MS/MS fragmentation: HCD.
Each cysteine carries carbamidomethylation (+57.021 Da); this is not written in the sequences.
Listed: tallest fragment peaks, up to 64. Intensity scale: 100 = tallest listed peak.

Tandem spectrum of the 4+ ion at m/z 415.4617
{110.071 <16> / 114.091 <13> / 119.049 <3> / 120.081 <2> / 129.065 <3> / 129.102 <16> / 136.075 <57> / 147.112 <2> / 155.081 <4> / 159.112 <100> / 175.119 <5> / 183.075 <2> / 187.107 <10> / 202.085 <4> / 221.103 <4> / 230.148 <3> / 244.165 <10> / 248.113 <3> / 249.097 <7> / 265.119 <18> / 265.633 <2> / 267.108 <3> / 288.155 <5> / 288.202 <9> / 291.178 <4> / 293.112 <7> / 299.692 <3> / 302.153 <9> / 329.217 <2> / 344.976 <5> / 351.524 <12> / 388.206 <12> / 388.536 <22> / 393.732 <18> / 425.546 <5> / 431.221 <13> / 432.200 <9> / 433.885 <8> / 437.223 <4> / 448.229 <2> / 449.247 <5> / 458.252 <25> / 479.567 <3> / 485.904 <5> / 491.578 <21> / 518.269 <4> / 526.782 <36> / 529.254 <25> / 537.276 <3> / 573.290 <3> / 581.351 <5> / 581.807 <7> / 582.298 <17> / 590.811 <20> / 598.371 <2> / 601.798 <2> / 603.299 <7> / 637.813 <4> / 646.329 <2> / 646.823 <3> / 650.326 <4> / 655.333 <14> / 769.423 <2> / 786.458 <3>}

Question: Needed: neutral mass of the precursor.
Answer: It is 1657.818 Da, since (m/z − 1.00728) × 4 gives that value.

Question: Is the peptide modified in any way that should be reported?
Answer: No modification to report.

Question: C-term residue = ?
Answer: That is arginine (R).

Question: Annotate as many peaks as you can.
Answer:
y1: 175.12
y5: 598.37
y5++: 299.69
y7: 786.46
y7++: 393.73
y8++: 458.25
y9++: 526.78
y9+++: 351.52
y10++: 590.81
y11++: 655.33
y11+++: 437.22
y12+++: 491.58
b2: 187.11
y5-NH3: 581.35
y5-NH3++: 291.18
y7-NH3: 769.42
y8-H2O++: 449.25
y9-NH3++: 518.27
y10-H2O++: 581.81
y10-NH3++: 582.30
y11-H2O++: 646.33
y11-NH3++: 646.82
a2: 159.11
int(HE-H2O): 249.10
int(YE-CO): 265.12
int(HE): 267.11
int(YE): 293.11
imm H: 110.07
imm Y: 136.08

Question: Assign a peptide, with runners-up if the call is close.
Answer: SVYEQHESTPLRGR
Posterior probability: 99%
Other contenders: none

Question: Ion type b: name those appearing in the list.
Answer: b2.